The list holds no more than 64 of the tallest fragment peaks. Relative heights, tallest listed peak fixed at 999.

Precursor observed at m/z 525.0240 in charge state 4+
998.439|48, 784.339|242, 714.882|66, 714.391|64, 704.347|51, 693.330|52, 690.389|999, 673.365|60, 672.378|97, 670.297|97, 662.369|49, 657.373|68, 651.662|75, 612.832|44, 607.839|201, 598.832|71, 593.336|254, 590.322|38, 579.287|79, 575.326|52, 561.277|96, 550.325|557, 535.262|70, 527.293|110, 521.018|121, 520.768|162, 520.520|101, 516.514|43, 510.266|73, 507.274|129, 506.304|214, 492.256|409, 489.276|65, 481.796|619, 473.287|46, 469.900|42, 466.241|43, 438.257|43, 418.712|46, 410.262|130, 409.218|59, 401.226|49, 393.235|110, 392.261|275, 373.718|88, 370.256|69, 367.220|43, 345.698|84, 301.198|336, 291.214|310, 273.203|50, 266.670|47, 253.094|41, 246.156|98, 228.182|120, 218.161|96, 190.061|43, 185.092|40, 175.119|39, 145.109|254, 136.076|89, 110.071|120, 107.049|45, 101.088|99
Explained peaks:
* 291.214 = y1
* 392.261 = y2
* 506.304 = y3
* 593.336 = y4
* 690.389 = y5
* 345.698 = y5++
* 481.796 = y6++
* 550.325 = y7++
* 367.220 = y7+++
* 607.839 = y8++
* 657.373 = y9++
* 714.391 = y10++
* 246.156 = b1
* 409.218 = b2
* 510.266 = b3
* 670.297 = b4
* 784.339 = b5
* 998.439 = b7
* 704.347 = b9++
* 469.900 = b9+++
* 273.203 = y1-H2O
* 489.276 = y3-NH3
* 575.326 = y4-H2O
* 672.378 = y5-H2O
* 673.365 = y5-NH3
* 473.287 = y6-NH3++
* 598.832 = y8-H2O++
* 492.256 = b3-H2O
* 218.161 = a1
* 520.520 = precursor-H2O++++
* 520.768 = precursor-NH3++++
* 185.092 = int. PS
* 253.094 = int. DH
* 370.256 = int. K[iTRAQ4plex]P
* 410.262 = int. HK[iTRAQ4plex]
* 110.071 = immonium H
* 136.076 = immonium Y
* 145.109 = cleaved tag
* 521.018 = precursor-NH3++++ isotope
Assignment: [iTRAQ4plex]-TYTC[Carbamidomethyl]NVDHK[iTRAQ4plex]PSNTK[iTRAQ4plex]
Conf.: 0.99
Formula: C81[13C]9H145N24[15N]3O28S | Error: -0.8 ppm | Matched intensity: 77% | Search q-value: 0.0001 | Observed mass: 2096.067 Da | Order not shown by the fragments: none

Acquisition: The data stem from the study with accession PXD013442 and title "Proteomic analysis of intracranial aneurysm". Sample organism: Homo sapiens. Pooled tissue disrupted in liquid nitrogen, lysed in 0.5% SDS/100 mM TEAB, BCA assay; serum pooled and depleted with MARS-14 column; iTRAQ labelling; LC-MS/MS on LTQ Orbitrap. Recorded for this sample: material: brain vessel tissue; groups in itraq mix: control and three intracranial aneurysm subgroups (pooled). Digested with trypsin. Run on LTQ Orbitrap, fragmented with HCD.